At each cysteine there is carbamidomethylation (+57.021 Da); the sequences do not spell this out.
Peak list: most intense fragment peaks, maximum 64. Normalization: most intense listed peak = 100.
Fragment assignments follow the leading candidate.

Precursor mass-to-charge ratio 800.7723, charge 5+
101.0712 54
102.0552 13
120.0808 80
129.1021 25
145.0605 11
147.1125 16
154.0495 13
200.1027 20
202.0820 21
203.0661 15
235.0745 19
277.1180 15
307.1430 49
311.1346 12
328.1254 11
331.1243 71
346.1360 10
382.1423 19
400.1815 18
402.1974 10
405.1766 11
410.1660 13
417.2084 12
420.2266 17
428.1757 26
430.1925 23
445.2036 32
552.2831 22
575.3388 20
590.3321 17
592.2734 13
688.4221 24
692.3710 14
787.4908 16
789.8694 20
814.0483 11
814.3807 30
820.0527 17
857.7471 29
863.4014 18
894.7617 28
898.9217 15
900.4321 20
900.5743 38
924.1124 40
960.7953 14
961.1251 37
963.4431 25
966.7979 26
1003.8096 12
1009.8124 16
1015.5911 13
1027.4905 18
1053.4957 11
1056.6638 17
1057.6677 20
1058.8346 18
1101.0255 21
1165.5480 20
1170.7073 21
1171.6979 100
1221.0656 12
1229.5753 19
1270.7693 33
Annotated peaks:
120.0808  immonium F
101.0712  immonium Q
307.1430  y2
924.1124  y23³⁺
445.2036  b5
857.7471  y21³⁺
428.1757  b5-NH3
966.7979  y24³⁺
963.4431  y16²⁺
129.1021  y1-H2O
552.2831  y9²⁺
202.0820  internal SN
1101.0255  y18²⁺
789.8694  y13²⁺
1165.5480  y19²⁺
200.1027  internal QA
900.4321  y22³⁺
235.0745  internal SM[+15.9949]
382.1423  internal FSM[+15.9949]
1229.5753  y20²⁺
863.4014  y14²⁺
1027.4905  y17²⁺
1058.8346  y26³⁺
590.3321  y5
420.2266  y3
820.0527  y20³⁺
147.1125  y1
1009.8124  y25³⁺
277.1180  internal FE
898.9217  y15²⁺
102.0552  immonium E
592.2734  b6
1221.0656  y20-NH3²⁺
417.2084  a5
405.1766  internal FEQ
145.0605  b2
328.1254  b4-H2O
346.1360  b4
Rank 1: GSSNVFSM[+15.9949]FEQAQIQEFKEAFSCIDQNRDGIICK 99%
Modified residues: oxidation on M8
Elemental formula: C171H263N47O58S3
Share of listed intensity explained: 57%
Measured neutral mass: 3998.825 Da
Residues whose order the peaks leave open: G1-S2, S3-N4, S7-M8, S22-D25, Q26-D29, G30-I31
Likely interfering peptide: SDQVNGVLVLSLLDK [z=2] - b2 203.0661, b3 331.1243, b4 430.1925, y5 575.3388, y6 688.4221, y7 787.4908, y8 900.5743, y10 1056.6638, y11 1170.7073

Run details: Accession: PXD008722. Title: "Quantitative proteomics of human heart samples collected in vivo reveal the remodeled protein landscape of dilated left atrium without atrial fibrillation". The analysed material came from Homo sapiens. Recorded for this sample: material: right atrium biopsy; clinical group: mitral valve regurgitation; fraction: 4. The proteins were cleaved with trypsin. Tandem mass spectra were obtained on Q Exactive by means of HCD fragmentation.